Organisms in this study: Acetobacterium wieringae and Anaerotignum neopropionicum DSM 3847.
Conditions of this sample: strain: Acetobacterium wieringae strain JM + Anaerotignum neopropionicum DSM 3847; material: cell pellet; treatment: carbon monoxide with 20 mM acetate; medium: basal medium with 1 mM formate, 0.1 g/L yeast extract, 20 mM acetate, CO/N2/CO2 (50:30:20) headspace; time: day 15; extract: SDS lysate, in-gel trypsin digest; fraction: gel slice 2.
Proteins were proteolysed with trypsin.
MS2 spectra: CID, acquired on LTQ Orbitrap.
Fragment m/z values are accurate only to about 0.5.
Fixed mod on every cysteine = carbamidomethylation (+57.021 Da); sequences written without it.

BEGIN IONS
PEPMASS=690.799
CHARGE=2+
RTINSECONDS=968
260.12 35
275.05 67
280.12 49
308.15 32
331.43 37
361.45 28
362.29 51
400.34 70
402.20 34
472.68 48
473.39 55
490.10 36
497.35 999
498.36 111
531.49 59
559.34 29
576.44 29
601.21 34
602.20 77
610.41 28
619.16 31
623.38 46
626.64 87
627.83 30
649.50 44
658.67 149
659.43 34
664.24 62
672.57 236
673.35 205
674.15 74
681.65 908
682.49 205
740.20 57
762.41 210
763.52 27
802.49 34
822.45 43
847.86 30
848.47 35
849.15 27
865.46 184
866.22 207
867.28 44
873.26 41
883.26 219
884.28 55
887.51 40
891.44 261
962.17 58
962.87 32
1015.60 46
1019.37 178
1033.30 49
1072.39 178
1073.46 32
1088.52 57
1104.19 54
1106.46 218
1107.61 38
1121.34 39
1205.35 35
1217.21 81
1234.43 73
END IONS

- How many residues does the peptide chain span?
  13 residues.

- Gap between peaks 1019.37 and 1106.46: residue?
  Gap of 87.09 observed, consistent with residue mass 87.03 for serine (S).

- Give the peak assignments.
  260.12 -> y2, 275.05 -> b2, 490.10 -> b5, 601.21 -> b6-H2O, 602.20 -> b6-NH3, 619.16 -> b6, 681.65 -> prec-H2O²⁺, 762.41 -> y7, 763.52 -> y7 iso1, 891.44 -> y8, 962.17 -> b9-NH3, 1019.37 -> y10, 1033.30 -> b10-NH3, 1088.52 -> y11-H2O, 1106.46 -> y11, 1107.61 -> y11 iso1, 1121.34 -> b11, 1234.43 -> b12

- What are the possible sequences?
  CNSGAEACEAALK (near certain, 99%)

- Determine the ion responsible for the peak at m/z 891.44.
  m/z 891.44 is identified as y8, representing the last 8 residues (EACEAALK), charge 1+.

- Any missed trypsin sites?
  None were missed.

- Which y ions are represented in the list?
  y2, y7, y8, y10 and y11.